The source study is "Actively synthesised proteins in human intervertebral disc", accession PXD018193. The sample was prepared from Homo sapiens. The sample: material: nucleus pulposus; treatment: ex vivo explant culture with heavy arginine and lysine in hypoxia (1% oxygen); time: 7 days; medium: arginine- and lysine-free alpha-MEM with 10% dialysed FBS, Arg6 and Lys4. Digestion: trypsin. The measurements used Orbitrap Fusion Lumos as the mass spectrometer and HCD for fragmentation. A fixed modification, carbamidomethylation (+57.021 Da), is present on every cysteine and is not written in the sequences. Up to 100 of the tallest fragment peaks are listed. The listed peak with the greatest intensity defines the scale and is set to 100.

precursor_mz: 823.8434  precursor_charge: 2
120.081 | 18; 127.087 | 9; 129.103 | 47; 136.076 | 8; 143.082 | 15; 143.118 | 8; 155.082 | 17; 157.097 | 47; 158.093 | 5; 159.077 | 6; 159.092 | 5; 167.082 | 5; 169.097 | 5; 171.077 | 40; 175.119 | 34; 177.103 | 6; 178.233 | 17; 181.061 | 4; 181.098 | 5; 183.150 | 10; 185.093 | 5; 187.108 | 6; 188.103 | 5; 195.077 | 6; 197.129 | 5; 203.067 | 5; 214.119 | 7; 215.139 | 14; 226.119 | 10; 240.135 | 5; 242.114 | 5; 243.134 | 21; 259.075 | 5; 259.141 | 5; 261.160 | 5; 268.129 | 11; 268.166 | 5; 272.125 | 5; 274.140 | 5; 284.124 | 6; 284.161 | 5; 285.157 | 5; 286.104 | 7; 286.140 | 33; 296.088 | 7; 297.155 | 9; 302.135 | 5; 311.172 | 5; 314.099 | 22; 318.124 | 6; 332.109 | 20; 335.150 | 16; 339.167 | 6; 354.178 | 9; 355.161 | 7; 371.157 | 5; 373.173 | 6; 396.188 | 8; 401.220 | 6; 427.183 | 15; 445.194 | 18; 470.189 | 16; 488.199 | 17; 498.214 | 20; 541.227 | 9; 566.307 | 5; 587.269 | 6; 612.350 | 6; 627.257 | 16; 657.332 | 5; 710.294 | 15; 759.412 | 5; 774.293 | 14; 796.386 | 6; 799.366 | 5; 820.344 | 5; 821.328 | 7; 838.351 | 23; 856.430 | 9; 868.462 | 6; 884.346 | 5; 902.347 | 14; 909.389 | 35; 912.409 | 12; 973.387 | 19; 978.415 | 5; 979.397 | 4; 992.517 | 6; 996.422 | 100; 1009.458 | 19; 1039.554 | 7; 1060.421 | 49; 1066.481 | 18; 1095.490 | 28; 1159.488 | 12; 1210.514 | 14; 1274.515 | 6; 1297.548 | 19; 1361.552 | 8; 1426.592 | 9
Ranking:
1) (+43.01)-LESDVSAQM(+15.99)EYCR (0.90)
Chemical formula: C65H103N19O27S2 | Theoretical neutral mass: 1645.6712 Da | Matched intensity: 57% | Species: Homo sapiens | Observed mass: 1645.672 Da
Identified fragments: 175.12 (y1), 335.15 (y2), 498.21 (y3), 627.26 (y4), 774.29 (y5), 902.35 (y6), 973.39 (y7), 1060.42 (y8), 1159.49 (y9), 1274.52 (y10), 1361.55 (y11), 157.10 (b1), 286.14 (b2), 373.17 (b3), 488.20 (b4), 587.27 (b5), 158.09 (y1-NH3), 318.12 (y2-NH3), 710.29 (y5-CH4SO), 838.35 (y6-CH4SO), 884.35 (y6-H2O), 909.39 (y7-CH4SO), 996.42 (y8-CH4SO), 1095.49 (y9-CH4SO), 1210.51 (y10-CH4SO), 1297.55 (y11-CH4SO), 1426.59 (y12-CH4SO), 268.13 (b2-H2O), 355.16 (b3-H2O), 470.19 (b4-H2O), 129.10 (a1), 284.12 (internal-SDV-H2O), 302.14 (internal-SDV), 314.10 (internal-ESD-H2O), 332.11 (internal-ESD), 136.08 (imm(Y))